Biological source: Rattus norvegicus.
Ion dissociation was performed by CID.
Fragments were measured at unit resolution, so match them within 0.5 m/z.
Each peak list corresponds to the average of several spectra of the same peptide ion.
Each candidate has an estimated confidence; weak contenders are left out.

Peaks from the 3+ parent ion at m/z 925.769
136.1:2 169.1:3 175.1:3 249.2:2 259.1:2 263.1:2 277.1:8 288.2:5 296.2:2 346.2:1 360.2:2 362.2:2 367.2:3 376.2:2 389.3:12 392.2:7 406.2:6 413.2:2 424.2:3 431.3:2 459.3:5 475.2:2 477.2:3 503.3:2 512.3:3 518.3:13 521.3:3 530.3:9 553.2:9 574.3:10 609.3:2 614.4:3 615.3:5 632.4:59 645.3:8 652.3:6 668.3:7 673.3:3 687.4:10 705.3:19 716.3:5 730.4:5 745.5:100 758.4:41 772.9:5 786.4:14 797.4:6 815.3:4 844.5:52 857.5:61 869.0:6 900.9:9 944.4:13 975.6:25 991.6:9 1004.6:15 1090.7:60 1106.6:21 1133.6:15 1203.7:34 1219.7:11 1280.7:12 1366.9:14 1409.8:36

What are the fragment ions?
  175.1 y_1
  288.2 y_2
  389.3 y_3
  518.3 y_4
  632.4 y_5
  745.5 y_6
  844.5 y_7
  975.6 y_8
  1090.7 y_9
  1203.7 y_10
  1366.9 y_11
  169.1 b_2
  367.2 b_4
  530.3 b_5
  645.3 b_6
  758.4 b_7
  857.5 b_8
  1004.6 b_9
  1133.6 b_10
  1280.7 b_11
  1409.8 b_12
  705.3 b_12++
  900.9 b_15++
  614.4 y_5-H2O
  615.3 y_5-NH3
  512.3 b_5-H2O
  730.4 a_7
  136.1 immonium Y

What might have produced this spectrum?
APPTYDIVM[Oxidation]EM[Oxidation]EYLDMVLNETLR
Match confidence: confident

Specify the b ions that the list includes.
b2, b4, b5, b6, b7, b8, b9, b10, b11, b12 and b15.